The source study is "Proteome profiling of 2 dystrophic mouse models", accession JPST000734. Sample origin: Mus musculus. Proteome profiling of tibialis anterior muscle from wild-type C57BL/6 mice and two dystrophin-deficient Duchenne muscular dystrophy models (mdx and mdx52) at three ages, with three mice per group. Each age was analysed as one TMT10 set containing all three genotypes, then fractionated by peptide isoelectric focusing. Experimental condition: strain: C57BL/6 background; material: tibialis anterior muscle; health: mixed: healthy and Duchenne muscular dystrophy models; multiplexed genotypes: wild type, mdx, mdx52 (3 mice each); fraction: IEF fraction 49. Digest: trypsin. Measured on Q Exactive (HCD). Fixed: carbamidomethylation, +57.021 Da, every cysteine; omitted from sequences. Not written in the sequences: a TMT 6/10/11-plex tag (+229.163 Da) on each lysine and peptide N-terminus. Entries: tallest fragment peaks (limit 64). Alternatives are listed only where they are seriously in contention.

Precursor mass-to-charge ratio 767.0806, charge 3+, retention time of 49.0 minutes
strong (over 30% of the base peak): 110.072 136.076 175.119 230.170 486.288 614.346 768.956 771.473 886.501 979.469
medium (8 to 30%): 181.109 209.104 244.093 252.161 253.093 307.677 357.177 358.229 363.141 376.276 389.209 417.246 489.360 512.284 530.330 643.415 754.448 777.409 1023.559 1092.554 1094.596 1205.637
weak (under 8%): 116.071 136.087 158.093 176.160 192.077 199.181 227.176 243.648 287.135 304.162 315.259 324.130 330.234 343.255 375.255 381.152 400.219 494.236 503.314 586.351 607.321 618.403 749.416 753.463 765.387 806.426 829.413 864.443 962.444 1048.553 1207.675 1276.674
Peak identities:
m/z 110.07: imm(H)
m/z 136.08: imm(Y)
m/z 158.09: y1-NH3
m/z 175.12: y1
m/z 181.11: int AH-CO
m/z 199.18: int LL-CO
m/z 209.10: int AH
m/z 227.18: int LL
m/z 230.17: intact tag
m/z 244.09: int DQ
m/z 253.09: int HD
m/z 287.14: y2-NH3
m/z 304.16: y2
m/z 324.13: int AHD
m/z 330.23: a1
m/z 357.18: int DQL
m/z 358.23: b1
m/z 381.15: int HDQ
m/z 400.22: y3-NH3
m/z 417.25: y3
m/z 486.29: b2
m/z 494.24: int HDQL
m/z 512.28: y8++
m/z 530.33: y4
m/z 586.35: a3
m/z 614.35: b3
m/z 643.42: y5
m/z 749.42: a4
m/z 753.46: y6-H2O
m/z 754.45: y6-NH3
m/z 771.47: y6
m/z 777.41: b4
m/z 864.44: b5
m/z 886.50: y7
m/z 962.44: b6-NH3
m/z 979.47: b6
m/z 1023.56: y8
m/z 1092.55: b7
m/z 1094.60: y9
m/z 1205.64: b8
m/z 1207.68: y10
m/z 1276.67: b9
Ranking:
#1 QQQYSDLLAHDQLLLER (prob. 0.99)
PTMs: only the fixed ones
Formula: C98[13C]4H164N27[15N]O32
Monoisotopic mass: 2298.2171 Da
Matched intensity: 81%
Bonds covered: 16 of 16
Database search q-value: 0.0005
From protein: Phosphatidylinositol 3,4,5-trisphosphate 5-phosphatase 1 (Inpp5d, Q9ES52)
Residues: 611-627
Protein's organism: Mus musculus
Measured neutral mass: 2298.220 Da